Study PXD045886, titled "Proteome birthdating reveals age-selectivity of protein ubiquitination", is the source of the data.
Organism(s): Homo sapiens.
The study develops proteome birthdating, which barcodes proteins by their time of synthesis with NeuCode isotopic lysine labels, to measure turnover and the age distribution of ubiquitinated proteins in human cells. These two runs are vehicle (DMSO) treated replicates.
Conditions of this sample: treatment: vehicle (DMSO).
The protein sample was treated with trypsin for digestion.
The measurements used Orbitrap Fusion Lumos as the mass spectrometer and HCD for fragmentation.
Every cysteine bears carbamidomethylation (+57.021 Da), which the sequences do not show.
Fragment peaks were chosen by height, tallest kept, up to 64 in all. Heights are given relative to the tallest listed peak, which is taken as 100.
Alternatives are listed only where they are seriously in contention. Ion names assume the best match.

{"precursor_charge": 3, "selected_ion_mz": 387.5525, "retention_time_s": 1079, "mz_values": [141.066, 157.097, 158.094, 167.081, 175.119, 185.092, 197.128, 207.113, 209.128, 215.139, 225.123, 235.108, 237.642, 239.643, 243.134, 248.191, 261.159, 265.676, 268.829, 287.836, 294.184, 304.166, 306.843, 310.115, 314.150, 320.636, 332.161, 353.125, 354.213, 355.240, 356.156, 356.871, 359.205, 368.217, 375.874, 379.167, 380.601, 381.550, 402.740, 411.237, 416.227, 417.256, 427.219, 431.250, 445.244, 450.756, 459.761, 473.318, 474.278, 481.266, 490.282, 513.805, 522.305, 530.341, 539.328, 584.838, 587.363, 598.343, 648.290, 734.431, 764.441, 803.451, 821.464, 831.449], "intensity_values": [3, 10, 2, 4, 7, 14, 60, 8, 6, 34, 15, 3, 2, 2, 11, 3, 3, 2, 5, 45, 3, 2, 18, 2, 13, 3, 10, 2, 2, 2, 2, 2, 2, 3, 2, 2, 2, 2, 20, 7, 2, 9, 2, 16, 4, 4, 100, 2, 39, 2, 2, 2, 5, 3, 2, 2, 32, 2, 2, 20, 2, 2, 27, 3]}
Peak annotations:
y1 +R 175.12
y2 +K(gg) 417.26
y3 +G 474.28
y3(2+) 237.64
y4 +L 587.36
y4(2+) 294.18
y5 +F 734.43
y6 +S 821.46
y6(2+) 411.24
y7(2+) +P 459.76
y7(3+) 306.84
b2 +EL 243.13
b4 +PS 427.22
y1-NH3 158.09
y5-NH3(2+) 359.21
y6-H2O 803.45
y7-H2O(2+) 450.76
b2-H2O 225.12
a2 215.14
precursor-H2O(3+) 381.55
internal PS-CO 157.10
internal PS-H2O 167.08
internal PS 185.09
internal SF-CO 207.11
internal SF 235.11
internal FL 261.16
internal PSF-H2O 314.15
internal PSF 332.16
internal LPSF 445.24
Suggested sequence: ELPSFLGK(gg)R, near certain, 99%
Molecular formula: C52H85N15O15 | Monoisotopic mass: 1159.6350 Da | Source protein: Protein S100-A4 (S100A4, P26447) | Taxon: Homo sapiens | Precursor neutral mass: 1159.636 Da | Order not shown by the fragments: E1-L2